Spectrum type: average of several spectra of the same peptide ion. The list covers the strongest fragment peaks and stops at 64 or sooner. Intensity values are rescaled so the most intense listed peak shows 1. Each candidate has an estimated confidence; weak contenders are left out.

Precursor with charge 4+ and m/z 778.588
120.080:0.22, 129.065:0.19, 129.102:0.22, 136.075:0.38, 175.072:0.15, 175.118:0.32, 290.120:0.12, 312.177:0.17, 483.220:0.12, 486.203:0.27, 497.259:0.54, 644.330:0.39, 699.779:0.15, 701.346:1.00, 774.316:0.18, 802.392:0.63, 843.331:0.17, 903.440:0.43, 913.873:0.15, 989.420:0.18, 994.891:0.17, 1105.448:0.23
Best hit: YGQHGSGSSQSSGYGQHGSSSGQTTGFGQHR (very likely, 90%)
Modified residues: none
Calculated monoisotopic mass: 3110.3211 Da
Explained intensity: 76%
Order not shown by the fragments: Y1-H4, G5-S8, S9-Q23, G28-Q29
Ion assignments: 120.080 (imm(F)) | 136.075 (imm(Y)) | 175.072 (internal-SS) | 175.118 (y1) | 312.177 (y2) | 486.203 (b4) | 497.259 (y4) | 644.330 (y5) | 701.346 (y6) | 774.316 (b8) | 802.392 (y7) | 843.331 (b9-H2O) | 903.440 (y8)

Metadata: Sample organism: Homo sapiens. MS2 fragmentation method: HCD.